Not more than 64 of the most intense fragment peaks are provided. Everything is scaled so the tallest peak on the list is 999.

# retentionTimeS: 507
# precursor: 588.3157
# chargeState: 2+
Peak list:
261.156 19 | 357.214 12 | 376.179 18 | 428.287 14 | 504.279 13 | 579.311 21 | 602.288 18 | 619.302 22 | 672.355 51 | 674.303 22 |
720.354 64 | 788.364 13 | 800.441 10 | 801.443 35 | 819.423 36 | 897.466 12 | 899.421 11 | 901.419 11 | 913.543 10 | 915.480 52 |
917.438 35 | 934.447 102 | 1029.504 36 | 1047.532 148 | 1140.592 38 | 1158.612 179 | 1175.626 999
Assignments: 261.156: y(2); 376.179: y(3); 504.279: y(4); 619.302: y(5); 720.354: y(6); 819.423: y(7); 934.447: y(8); 1047.532: y(9); 357.214: b(3); 672.355: b(6); 800.441: b(7); 915.480: b(8); 897.466: b(8)-H2O; 579.311: prec-H2O^2; 1175.626: prec
Match: KLDVTDKDNK (0.99)
PTMs: none
Chemical formula: C49H86N14O19
Calculated monoisotopic mass: 1174.6194 Da
Error: -2.1 ppm
Intensity explained: 79%
Measured neutral mass: 1174.617 Da
Order not shown by the fragments: N9-K10

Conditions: Sample source (organism): Flavobacterium johnsoniae. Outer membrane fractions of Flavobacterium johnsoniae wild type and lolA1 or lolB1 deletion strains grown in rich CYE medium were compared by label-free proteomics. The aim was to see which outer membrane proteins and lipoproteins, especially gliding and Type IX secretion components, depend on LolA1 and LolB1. Protease for the digest: trypsin. Data were collected on timsTOF Pro.